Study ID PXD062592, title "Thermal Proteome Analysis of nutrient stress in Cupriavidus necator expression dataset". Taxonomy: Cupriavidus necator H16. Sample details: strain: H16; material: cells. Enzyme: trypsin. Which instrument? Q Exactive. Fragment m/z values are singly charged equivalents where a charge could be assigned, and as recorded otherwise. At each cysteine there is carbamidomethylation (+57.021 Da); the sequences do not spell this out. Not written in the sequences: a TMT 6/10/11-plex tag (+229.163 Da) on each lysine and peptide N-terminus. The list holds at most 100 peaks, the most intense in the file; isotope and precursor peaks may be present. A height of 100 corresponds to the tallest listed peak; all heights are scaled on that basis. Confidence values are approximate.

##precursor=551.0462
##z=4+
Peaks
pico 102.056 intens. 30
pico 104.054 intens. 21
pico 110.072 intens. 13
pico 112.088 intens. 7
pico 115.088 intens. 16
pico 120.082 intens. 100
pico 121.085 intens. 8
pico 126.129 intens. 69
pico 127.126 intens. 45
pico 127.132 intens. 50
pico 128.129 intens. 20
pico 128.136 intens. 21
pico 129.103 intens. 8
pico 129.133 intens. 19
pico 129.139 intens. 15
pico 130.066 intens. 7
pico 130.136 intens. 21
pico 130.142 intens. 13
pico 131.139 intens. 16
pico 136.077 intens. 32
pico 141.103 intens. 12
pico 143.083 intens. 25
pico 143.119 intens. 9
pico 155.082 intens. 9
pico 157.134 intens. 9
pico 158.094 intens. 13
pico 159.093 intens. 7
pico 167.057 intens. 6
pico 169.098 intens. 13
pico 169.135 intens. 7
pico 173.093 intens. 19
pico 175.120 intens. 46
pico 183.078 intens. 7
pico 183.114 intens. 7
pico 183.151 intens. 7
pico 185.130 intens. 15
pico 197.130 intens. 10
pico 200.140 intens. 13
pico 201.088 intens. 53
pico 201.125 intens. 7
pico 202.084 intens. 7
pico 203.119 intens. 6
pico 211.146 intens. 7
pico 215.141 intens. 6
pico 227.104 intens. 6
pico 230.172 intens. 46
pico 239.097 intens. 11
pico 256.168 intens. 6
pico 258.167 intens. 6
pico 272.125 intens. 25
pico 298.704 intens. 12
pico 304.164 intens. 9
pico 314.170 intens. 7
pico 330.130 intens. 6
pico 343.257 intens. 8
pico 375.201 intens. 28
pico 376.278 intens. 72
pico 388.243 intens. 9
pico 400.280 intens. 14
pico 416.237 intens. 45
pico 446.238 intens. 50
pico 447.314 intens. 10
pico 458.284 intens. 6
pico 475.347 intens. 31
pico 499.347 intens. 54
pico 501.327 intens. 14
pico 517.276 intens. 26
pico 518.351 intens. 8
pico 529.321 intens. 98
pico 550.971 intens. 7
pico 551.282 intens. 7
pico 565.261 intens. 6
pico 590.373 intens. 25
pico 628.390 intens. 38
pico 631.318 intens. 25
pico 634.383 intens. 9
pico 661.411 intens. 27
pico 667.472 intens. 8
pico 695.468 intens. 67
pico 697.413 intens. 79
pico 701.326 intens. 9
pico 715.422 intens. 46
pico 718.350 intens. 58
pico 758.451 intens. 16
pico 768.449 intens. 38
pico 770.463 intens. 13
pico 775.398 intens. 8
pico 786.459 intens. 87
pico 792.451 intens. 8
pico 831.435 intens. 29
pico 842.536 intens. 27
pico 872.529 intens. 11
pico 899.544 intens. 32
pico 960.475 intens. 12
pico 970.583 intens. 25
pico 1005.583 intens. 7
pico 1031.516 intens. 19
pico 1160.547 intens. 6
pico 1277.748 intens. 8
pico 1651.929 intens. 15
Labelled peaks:
y1 +R: 175.120
y2 +E: 304.164
y3 +A: 375.201
y4 +A: 446.238
y5 +A: 517.276
y6 +N: 631.318
y7 +S: 718.350
y8 +L: 831.435
y9 +E: 960.475
y10 +A: 1031.516
b2 +GE: 416.237
b3 +L: 529.321
b4 +V: 628.390
b5 +S: 715.422
b6 +A: 786.459
b7 +I: 899.544
b8 +A: 970.583
y1-NH3: 158.094
y7-NH3: 701.326
b5-H2O: 697.413
b6-H2O: 768.449
a2: 388.243
a3: 501.327
int AA-CO: 115.088
int AA: 143.083
int AI-CO: 157.134
int AE-CO: 173.093
int AE-H2O: 183.078
int LS-H2O: 183.114
int AI: 185.130
int AE: 201.088
int LS: 201.125
int SN: 202.084
int AIA: 256.168
int AAE: 272.125
int AEL: 314.170
int EAE: 330.130
imm E: 102.056
imm R-NH3: 112.088
cleaved tag: 230.172
reporter ion: 126.129
reporter ion: 127.126
reporter ion: 127.132
reporter ion: 128.129
reporter ion: 128.136
reporter ion: 129.133
reporter ion: 129.139
reporter ion: 130.136
reporter ion: 130.142
reporter ion: 131.139
Possible peptides:
  GELVSAIAAEAELSNAAAER (very high)
Chemical formula: C90[13C]4H158N25[15N]O34 | Theoretical neutral mass: 2200.1538 Da | Mass error: +0.8 ppm | Explained intensity: 63% | Cleavages seen: 17 of 19 | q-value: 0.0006 | Protein: DNA-binding protein HU family (hupB3, Q0K1U9) | Organism: Cupriavidus necator | Stretches of unproven order: G1-E2, A9-E10